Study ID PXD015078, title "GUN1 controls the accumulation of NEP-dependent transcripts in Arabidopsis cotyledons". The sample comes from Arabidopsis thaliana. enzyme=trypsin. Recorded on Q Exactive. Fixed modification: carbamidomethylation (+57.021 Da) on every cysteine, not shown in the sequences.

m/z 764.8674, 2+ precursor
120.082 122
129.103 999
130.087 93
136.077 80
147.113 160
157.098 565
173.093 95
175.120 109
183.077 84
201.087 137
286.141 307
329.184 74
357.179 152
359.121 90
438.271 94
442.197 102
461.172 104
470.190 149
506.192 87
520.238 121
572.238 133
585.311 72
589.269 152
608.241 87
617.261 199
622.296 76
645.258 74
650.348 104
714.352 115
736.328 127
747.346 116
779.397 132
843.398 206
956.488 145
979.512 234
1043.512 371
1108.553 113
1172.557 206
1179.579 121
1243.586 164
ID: GVEAESIEEM[Oxidation]YKK
ID confidence: 99%
Modified residues: oxidation on M10
Precursor mass error: +4.9 ppm
Bond coverage: 10 of 12
Neutral mass: 1527.720 Da
Peak assignments: 129.10 = a2+ | 157.10 = b2+ | 1043.51 = y8+ | 286.14 = b3+ | 979.51 = y8-CH4SO+ | 1172.56 = y9+ | 843.40 = y6+ | 1243.59 = y10+ | 147.11 = y1+ | 357.18 = b4+ | 956.49 = y7+ | 201.09 = EA internal | 779.40 = y6-CH4SO+ | 714.35 = y5+ | 1108.55 = y9-CH4SO+ | 173.09 = EA-CO internal | 438.27 = y3+ | 130.09 = y1-NH3+ | 183.08 = EA-H2O internal | 136.08 = imm. Y | 622.30 = y10++ | 329.18 = a4+ | 585.31 = y4+